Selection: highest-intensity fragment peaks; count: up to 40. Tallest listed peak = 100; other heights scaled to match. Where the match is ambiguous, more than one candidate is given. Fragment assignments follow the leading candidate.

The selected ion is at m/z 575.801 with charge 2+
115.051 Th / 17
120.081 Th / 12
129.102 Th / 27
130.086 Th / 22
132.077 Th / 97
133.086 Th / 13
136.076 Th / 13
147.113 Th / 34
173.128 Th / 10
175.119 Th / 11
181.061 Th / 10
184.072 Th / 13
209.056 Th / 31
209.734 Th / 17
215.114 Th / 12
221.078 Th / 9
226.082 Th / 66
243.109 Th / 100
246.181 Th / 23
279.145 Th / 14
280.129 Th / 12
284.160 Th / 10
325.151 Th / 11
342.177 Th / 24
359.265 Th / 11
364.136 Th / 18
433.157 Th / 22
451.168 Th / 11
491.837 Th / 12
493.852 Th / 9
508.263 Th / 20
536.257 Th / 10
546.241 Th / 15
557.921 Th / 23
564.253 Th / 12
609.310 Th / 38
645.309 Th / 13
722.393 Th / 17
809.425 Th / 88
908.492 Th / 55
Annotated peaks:
147.113: y1
246.181: y2
359.265: y3
508.263: y4
609.310: y5
722.393: y6
809.425: y7
908.492: y8
243.109: b2
342.177: b3
129.102: y1-H2O
130.086: y1-NH3
226.082: b2-NH3
325.151: b3-NH3
215.114: a2
364.136: int. LTC(+45.99)
451.168: int. SLTC(+45.99)
Proposed peptide: NQVSLTC(+45.99)LVK
Assignment confidence: high
Not ruled out: none in contention
Modifications: methylthio (MMTS) blocking on C7
Molecular formula: C48H87N13O15S2
Calculated mass: 1149.5886 Da
Share of listed intensity explained: 59%
Residues the ladder does not order: N1-Q2

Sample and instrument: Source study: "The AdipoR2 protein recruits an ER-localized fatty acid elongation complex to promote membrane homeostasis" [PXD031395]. Species listed for the study: Caenorhabditis elegans and Homo sapiens. Sample details: strain: HEK293; material: cells; genotype: HA::AdipoR2 stable expression; extract: anti-HA immunoprecipitate; method: Q Exactive HF, HCD. Enzymatic digestion was performed using trypsin. Ion dissociation was performed by HCD.